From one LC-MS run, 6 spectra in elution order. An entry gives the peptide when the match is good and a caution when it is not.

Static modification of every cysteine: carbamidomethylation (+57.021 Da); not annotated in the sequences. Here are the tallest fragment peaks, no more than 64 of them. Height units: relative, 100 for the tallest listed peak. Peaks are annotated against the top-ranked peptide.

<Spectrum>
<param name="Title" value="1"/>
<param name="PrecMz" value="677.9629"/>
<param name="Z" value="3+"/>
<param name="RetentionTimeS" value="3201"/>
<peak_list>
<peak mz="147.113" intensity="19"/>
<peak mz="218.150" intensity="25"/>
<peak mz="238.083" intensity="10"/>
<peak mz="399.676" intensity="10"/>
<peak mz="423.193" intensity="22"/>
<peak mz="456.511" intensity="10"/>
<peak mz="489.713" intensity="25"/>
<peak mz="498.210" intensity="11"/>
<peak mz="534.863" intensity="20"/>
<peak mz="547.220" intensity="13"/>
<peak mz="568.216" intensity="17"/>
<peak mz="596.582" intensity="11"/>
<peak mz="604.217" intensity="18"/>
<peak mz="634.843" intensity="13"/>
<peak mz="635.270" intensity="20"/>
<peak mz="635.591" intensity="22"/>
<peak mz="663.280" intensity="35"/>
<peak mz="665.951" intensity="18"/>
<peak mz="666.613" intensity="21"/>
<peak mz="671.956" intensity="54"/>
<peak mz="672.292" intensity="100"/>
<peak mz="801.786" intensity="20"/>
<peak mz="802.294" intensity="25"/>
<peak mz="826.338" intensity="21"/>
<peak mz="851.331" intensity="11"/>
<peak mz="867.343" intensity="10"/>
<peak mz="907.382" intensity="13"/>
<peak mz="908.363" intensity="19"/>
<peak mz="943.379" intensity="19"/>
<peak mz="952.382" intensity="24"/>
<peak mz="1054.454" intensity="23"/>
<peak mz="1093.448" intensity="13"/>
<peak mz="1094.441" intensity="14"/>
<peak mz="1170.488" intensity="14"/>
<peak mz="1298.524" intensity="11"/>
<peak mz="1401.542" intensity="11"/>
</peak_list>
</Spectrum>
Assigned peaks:
147.113: y1
218.150: y2
489.713: y8^2
1093.448: y9
547.220: y9^2
663.280: b5
826.338: b6
1054.454: b8
604.217: b9^2
801.786: b12^2
851.331: b13^2
943.379: b15^2
671.956: precursor-18^3
672.292: precursor-17^3
802.294: b12^2 13C
1094.441: y9 13C
Best hit: YRDNNYLDDEHEVIAK and a calcium ion in place of two protons (+37.947 Da), position not fixed by the fragments, 90%

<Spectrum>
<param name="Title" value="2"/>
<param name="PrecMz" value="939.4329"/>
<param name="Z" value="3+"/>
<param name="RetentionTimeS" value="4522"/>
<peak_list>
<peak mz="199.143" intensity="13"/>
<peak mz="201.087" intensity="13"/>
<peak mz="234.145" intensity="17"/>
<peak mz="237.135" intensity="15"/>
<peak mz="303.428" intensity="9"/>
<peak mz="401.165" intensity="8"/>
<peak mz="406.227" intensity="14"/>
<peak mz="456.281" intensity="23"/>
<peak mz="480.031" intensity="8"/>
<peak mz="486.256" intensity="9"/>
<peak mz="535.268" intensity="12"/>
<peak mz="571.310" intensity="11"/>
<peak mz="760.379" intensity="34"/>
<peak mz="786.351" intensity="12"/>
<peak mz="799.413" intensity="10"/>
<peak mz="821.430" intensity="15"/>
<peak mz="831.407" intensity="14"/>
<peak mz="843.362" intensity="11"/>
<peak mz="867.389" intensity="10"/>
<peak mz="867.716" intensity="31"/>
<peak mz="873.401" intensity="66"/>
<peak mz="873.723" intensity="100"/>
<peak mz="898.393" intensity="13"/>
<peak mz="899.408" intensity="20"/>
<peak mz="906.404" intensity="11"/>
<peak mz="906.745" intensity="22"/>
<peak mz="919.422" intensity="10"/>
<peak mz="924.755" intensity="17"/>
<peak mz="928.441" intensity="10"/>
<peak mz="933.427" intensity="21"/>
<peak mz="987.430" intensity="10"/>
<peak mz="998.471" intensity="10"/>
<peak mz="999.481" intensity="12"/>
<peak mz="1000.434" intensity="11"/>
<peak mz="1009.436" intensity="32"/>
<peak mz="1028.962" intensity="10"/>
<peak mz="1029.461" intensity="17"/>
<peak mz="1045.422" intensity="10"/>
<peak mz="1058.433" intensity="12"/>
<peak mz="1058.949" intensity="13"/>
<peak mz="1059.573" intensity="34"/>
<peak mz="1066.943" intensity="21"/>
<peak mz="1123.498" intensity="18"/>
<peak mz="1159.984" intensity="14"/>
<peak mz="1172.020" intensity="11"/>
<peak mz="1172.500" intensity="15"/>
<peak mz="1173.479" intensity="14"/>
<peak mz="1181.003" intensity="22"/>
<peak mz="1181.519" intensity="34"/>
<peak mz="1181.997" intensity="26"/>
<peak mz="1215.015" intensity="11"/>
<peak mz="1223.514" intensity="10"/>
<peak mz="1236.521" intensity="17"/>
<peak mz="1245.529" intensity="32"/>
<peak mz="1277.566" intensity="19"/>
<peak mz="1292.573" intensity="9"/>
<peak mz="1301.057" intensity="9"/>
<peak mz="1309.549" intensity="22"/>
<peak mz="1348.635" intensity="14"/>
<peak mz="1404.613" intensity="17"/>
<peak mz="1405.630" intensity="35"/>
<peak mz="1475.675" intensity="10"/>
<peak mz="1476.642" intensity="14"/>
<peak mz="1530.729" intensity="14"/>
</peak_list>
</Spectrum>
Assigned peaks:
234.145: y2
406.227: y4
535.268: y5
760.379: y7
831.407: y8
1009.436: y20^2
1066.943: y21^2
1123.498: y22^2
1181.003: y23^2
1245.529: y24^2
906.404: y26^3
199.143: b2
456.281: b4
571.310: b5
799.413: b7
1028.962: b20^2
1000.434: y20-18^2
1058.433: y21-17^2
1172.020: y23-18^2
1172.500: y23-17^2
1236.521: y24-18^2
1301.057: y25-17^2
898.393: b17-18^2
933.427: precursor-18^3
486.256: internal-KEDI
906.745: y26^3 13C
1029.461: b20^2 13C
Best hit: VVKEDIDSFVNGGASQETAAPQETASK, carrying a calcium ion in place of two protons (+37.947 Da) at an undetermined site, 40%; none of these, 60%

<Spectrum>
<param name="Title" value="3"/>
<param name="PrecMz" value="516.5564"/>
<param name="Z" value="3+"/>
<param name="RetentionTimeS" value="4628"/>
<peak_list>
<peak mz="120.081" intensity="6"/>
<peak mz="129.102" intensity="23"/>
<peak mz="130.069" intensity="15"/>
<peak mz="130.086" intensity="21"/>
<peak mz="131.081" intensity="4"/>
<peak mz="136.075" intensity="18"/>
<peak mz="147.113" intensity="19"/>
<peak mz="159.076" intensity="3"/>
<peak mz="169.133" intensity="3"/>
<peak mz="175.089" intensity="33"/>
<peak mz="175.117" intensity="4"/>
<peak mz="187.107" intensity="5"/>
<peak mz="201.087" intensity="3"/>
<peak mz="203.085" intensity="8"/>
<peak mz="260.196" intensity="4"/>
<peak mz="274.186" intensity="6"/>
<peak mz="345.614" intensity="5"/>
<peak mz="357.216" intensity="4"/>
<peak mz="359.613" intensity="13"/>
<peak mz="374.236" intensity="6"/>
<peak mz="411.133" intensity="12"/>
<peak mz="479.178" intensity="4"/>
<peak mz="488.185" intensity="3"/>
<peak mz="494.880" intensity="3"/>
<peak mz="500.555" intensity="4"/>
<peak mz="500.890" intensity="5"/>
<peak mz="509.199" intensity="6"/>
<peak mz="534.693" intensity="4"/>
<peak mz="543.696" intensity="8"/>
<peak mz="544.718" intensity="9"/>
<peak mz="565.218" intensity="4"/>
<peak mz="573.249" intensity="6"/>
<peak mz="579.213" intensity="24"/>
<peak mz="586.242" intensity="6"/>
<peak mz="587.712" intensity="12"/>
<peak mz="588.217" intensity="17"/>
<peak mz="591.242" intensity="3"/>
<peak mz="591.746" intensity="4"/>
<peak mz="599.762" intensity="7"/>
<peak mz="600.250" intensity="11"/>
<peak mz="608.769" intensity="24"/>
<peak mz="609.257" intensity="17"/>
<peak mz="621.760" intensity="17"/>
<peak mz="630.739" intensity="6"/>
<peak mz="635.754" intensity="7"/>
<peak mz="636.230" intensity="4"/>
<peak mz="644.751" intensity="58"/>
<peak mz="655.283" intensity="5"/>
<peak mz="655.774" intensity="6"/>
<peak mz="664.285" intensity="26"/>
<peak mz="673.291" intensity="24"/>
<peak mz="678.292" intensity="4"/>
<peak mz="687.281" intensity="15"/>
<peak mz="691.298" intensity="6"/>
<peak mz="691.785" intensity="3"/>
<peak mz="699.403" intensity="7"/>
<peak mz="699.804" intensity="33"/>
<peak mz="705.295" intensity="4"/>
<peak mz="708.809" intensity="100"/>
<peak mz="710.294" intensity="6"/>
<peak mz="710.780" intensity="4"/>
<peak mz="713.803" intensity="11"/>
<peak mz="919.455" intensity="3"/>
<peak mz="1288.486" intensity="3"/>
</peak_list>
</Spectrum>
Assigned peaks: no ion series assigned
Best hit: unidentified

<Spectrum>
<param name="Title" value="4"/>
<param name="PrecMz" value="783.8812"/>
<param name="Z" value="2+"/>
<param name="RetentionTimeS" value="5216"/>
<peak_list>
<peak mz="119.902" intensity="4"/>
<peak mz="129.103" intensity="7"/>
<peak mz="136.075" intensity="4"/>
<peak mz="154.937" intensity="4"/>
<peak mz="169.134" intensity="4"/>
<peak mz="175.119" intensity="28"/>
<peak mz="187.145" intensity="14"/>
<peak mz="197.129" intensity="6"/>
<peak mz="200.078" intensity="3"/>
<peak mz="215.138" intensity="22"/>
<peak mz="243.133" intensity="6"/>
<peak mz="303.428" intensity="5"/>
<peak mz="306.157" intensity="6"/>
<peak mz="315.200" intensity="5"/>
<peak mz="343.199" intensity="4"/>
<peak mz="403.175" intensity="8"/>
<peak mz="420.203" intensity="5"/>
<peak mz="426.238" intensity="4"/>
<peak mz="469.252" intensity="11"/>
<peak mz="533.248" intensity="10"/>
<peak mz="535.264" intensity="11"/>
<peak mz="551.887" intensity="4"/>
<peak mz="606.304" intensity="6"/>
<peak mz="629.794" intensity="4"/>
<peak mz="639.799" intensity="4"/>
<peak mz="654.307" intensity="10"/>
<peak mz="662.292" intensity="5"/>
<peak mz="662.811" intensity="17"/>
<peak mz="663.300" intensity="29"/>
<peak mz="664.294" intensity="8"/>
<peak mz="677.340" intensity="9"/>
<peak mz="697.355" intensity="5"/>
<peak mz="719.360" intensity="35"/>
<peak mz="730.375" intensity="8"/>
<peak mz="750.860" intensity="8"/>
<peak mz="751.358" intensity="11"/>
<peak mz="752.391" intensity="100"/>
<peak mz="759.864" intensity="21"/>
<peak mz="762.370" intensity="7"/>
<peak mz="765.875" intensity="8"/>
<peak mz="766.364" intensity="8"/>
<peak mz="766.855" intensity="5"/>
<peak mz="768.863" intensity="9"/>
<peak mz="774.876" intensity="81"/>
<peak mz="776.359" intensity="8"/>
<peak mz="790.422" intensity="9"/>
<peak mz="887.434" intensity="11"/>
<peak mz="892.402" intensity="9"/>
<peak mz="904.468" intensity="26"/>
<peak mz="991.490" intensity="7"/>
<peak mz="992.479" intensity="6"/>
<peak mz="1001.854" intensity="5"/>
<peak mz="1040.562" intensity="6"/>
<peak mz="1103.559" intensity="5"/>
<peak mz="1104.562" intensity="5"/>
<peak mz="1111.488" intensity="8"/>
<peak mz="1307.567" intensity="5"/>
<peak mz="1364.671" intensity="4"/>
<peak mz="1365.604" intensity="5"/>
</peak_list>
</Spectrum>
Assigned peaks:
175.119: y1
306.157: y2
420.203: y3
606.304: y5
677.340: y6
790.422: y7
904.468: y8
662.811: y12^2
719.360: y13^2
243.133: b2
663.300: b6
403.175: y3-17
887.434: y8-17
1111.488: y10-17
654.307: y12-17^2
215.138: a2
774.876: precursor-18^2
169.134: internal-PV-28
197.129: internal-PV
Best hit: ELPVSDNIASVNMR, carrying a sodium ion in place of a proton (+21.982 Da) at an undetermined site, 90%

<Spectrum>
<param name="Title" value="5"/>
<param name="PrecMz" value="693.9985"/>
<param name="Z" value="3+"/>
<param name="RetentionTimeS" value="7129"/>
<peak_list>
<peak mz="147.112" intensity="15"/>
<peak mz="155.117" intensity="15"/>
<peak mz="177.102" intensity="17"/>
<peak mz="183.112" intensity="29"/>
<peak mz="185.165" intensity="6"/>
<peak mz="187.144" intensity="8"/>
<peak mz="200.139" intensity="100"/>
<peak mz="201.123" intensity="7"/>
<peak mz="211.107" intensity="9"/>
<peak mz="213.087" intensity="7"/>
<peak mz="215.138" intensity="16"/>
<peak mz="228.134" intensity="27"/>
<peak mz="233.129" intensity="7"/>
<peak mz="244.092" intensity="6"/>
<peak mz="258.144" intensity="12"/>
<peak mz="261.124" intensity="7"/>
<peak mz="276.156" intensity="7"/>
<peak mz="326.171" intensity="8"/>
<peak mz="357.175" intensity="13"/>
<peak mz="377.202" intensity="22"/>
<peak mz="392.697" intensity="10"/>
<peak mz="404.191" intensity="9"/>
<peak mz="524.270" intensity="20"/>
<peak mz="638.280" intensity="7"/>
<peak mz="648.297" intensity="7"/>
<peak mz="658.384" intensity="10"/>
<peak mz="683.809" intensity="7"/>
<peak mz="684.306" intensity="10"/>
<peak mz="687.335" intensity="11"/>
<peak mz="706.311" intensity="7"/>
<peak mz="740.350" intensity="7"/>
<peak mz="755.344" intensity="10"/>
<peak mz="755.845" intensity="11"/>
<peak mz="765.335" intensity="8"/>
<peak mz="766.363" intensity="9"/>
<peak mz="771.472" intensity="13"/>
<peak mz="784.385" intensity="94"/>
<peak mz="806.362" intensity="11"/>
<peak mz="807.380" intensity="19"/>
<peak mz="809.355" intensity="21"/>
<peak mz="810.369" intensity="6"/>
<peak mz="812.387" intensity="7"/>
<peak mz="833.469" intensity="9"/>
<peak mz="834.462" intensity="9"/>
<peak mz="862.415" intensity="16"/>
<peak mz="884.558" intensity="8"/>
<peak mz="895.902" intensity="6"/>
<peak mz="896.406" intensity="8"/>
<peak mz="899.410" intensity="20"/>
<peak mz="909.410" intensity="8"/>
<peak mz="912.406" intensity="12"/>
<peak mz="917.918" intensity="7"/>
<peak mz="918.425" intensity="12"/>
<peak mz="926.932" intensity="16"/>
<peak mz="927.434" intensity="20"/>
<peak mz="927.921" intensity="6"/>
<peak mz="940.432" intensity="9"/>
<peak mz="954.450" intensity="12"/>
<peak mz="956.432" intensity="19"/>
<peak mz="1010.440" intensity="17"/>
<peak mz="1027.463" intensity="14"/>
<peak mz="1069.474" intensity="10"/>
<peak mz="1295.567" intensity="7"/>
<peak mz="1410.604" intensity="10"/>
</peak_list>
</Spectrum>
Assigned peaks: no ion series assigned
Best hit: no reliable match

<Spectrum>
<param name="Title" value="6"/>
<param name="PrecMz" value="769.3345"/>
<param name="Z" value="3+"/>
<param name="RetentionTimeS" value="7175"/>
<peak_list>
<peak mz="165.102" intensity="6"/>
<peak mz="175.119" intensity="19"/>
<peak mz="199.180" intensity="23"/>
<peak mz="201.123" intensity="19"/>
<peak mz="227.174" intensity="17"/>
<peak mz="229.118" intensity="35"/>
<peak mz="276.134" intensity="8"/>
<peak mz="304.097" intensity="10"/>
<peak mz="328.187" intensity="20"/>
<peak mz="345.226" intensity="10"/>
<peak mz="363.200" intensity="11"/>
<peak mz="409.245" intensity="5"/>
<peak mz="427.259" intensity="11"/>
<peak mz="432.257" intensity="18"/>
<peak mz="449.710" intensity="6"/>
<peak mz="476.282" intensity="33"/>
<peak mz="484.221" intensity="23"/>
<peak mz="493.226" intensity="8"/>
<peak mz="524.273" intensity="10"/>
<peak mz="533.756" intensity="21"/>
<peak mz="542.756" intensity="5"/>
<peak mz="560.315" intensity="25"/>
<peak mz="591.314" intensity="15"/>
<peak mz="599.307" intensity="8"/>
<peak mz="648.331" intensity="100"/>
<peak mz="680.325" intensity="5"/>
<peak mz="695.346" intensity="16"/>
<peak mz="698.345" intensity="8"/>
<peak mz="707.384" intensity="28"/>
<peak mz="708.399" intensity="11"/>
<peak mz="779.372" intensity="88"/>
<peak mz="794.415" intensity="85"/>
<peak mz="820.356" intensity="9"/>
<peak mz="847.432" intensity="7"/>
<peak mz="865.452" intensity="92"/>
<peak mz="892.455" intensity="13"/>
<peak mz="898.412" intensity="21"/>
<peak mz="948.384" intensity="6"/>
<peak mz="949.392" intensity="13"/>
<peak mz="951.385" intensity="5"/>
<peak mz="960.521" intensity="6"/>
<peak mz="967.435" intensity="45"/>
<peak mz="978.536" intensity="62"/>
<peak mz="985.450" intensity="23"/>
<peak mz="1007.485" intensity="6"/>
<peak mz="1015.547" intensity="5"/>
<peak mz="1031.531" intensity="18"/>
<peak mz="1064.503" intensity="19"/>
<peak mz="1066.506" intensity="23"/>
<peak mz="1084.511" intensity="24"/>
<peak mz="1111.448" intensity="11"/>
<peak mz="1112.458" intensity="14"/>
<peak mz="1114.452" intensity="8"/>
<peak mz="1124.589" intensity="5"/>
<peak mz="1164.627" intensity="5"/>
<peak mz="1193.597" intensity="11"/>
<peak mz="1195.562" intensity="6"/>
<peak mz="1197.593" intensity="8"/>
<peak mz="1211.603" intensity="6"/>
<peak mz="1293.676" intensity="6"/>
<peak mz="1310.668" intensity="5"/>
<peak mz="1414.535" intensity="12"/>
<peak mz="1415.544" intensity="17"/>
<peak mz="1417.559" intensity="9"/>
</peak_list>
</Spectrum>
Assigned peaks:
175.119: y1
363.200: y3
476.282: y4
591.314: y5
648.331: y6
779.372: y7
892.455: y8
1007.485: y9
1064.503: y10
229.118: b2
328.187: b3
427.259: b4
948.384: b8
1111.448: b9
1414.535: b12
409.245: b4-18
201.123: a2
304.097: internal-MGD
1112.458: b9 13C
1415.544: b12 13C
Best hit: VEVVIPEEYMGDIMGDITSR + an iron(III) ion in place of three protons (+52.911 Da) (site open), 90%

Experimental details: The sample originates from Bacillus atrophaeus ATCC 9372. The sample: strain: ATCC 9372; material: spores; extract: SDS-PAGE single band, trypsin digest. Enzymatic digestion was performed using trypsin. The mass spectrometer used for acquisition was Q Exactive HF.